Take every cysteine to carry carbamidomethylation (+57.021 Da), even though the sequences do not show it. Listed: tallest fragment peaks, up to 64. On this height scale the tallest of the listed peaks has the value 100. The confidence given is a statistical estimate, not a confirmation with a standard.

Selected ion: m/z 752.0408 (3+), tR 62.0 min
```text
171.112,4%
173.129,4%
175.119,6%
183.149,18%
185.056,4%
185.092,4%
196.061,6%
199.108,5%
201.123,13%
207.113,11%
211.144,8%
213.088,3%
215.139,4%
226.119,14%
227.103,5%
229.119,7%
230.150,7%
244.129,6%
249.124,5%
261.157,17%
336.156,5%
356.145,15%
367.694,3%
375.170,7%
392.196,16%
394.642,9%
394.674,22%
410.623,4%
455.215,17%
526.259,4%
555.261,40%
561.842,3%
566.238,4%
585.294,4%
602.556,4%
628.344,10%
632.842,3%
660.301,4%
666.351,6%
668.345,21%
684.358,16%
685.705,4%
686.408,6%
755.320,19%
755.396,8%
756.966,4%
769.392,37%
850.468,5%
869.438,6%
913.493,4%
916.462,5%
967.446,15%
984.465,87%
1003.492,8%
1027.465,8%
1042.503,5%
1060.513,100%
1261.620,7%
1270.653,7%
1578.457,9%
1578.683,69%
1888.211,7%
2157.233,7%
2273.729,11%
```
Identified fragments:
y_9 1060.513
b_9 984.465
y_4 555.261
y_6 769.392
y_5 668.345
internal-PL-28 183.149
y_2 261.157
internal-PEEV 455.215
y_3 392.196
b_6 684.358
internal-PEE 356.145
b_9-17 967.446
internal-EV-28 201.123
y_8 1003.492
internal-PL 211.144
b_7 755.396
b_2 230.150
y_11 1270.653
y_3-17 375.170
internal-EV 229.119
b_8 869.438
y_2-17 244.129
b_6-18 666.351
y_9-18 1042.503
y_7 916.462
internal-TP 199.108
internal-PE 227.103
internal-FT 249.124
internal-SFT 336.156
b_5 585.294
internal-TL 215.139
internal-DP-28 185.092
internal-VA 171.112
internal-DP 213.088
Possible sequences:
1. KTPEEVANDPLGSFTLYMNK	confident, 99%
Modified residues: none
Elemental formula: C100H156N24O33S
Error: +0.8 ppm
Protein match: C2H2-type domain-containing protein (A0A5K4F0M7)
Protein positions: 283-302
Organism: Schistosoma mansoni
Neutral mass: 2253.101 Da
Order not shown by the fragments: K1-T2, P3-E5, P10-L11, N19-K20

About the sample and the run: Sampled organism(s): Schistosoma mansoni. Sample details: material: esophageal fragment; time: adult, 45 days after mouse infection. The digesting enzyme was trypsin.